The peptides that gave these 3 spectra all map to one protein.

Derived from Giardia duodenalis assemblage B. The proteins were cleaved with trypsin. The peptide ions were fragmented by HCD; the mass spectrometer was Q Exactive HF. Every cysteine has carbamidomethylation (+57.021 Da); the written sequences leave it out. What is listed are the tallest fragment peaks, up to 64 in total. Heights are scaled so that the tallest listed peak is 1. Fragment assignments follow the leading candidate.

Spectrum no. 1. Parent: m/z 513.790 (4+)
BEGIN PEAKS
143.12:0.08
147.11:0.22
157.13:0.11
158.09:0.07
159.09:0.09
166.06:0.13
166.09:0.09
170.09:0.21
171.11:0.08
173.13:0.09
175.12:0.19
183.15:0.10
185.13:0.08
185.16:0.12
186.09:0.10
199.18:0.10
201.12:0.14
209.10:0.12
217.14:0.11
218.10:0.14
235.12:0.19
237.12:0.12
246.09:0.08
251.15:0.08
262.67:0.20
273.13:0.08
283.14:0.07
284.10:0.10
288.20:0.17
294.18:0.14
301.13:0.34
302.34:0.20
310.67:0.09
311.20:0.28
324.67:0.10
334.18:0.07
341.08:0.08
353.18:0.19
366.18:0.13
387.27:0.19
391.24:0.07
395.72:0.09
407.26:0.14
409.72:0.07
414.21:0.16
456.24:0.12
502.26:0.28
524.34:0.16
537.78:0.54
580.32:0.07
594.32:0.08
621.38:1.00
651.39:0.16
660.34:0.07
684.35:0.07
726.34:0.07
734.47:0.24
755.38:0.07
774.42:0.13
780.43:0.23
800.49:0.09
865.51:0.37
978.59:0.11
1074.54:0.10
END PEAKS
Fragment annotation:
internal GL-CO	143.12
internal LA-CO	157.13
y1-NH3	158.09
internal GL	171.11
y1	175.12
internal LA	185.13
internal AN	186.09
internal PH	235.12
internal HI	251.15
y4^2	262.67
a2	273.13
y2	288.20
b2	301.13
y5^2	311.20
b5^2	324.67
b6^2	353.18
y3	387.27
b7^2	409.72
b3	414.21
b9^2	502.26
y4	524.34
b10^2	537.78
b11^2	594.32
y5	621.38
y6	734.47
y7	865.51
y8	978.59
b10	1074.54
Sequence: YHIPHGLANAIMLPHVIR
Certainty: 0.99

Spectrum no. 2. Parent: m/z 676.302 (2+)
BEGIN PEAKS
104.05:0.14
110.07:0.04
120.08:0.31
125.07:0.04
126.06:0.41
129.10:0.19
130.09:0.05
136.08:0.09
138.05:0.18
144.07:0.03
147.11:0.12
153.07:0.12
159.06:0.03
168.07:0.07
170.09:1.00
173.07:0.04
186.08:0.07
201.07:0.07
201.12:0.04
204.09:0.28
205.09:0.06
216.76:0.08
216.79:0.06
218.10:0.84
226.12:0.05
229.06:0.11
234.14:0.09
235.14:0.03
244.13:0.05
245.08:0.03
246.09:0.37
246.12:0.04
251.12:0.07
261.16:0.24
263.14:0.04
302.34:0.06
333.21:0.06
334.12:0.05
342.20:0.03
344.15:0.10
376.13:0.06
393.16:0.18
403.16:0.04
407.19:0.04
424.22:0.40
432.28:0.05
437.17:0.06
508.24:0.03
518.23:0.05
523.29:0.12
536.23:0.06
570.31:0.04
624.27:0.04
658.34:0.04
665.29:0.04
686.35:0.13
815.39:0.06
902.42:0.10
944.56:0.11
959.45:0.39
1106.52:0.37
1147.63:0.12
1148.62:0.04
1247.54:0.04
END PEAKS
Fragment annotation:
immonium M	104.05
immonium F	120.08
y1-H2O	129.10
y1-NH3	130.09
immonium Y	136.08
y1	147.11
a2	218.10
b2-NH3	229.06
internal YV-CO	235.14
y2-NH3	244.13
b2	246.09
y2	261.16
internal YV	263.14
b3-NH3	376.13
b3	393.16
y3-NH3	407.19
y3	424.22
internal GSEY	437.17
y4	523.29
y5	686.35
y6	815.39
y7	902.42
y8	959.45
y9	1106.52
Sequence: NMFGSEYVYNK
Certainty: 0.99

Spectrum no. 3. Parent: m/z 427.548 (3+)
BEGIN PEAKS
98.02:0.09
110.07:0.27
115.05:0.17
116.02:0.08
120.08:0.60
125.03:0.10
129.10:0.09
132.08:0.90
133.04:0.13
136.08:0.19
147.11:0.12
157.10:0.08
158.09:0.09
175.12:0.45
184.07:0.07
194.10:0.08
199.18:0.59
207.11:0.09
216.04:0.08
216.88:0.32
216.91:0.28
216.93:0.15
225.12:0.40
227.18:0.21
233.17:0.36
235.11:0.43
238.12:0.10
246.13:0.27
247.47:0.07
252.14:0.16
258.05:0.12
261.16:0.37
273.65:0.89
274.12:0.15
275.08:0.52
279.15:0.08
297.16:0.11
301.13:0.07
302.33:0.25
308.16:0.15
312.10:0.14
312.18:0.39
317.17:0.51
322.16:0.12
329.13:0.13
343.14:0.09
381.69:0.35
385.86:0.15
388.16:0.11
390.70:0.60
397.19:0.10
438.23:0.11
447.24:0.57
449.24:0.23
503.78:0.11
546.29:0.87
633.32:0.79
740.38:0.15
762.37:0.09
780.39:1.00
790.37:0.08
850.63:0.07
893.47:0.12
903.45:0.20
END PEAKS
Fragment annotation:
immonium H	110.07
immonium F	120.08
immonium C(cam)	133.04
y1-NH3	158.09
y1	175.12
internal II-CO	199.18
internal FS-CO	207.11
y3^2	225.12
internal II	227.18
internal IF-CO	233.17
internal FS	235.11
internal CI-CO	246.13
b2-NH3	258.05
internal IF	261.16
y4^2	273.65
internal CI	274.12
b2	275.08
y5-H2O^2	308.16
y2	312.18
y5^2	317.17
y6-H2O^2	381.69
b3	388.16
y6^2	390.70
y7-H2O^2	438.23
y7^2	447.24
y3	449.24
y8^2	503.78
y4	546.29
y5	633.32
y6-H2O	762.37
y6	780.39
y7	893.47
Sequence: NCIIFSPHHR
Certainty: 0.99

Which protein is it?
Aldehyde-alcohol dehydrogenase (QR46_0787, A0A132NYN4).

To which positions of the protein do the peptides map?
NMFGSEYVYNK (79-89), NCIIFSPHHR (142-151), YHIPHGLANAIMLPHVIR (753-770).

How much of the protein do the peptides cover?
Sequence coverage: 39/888 residues, 4%.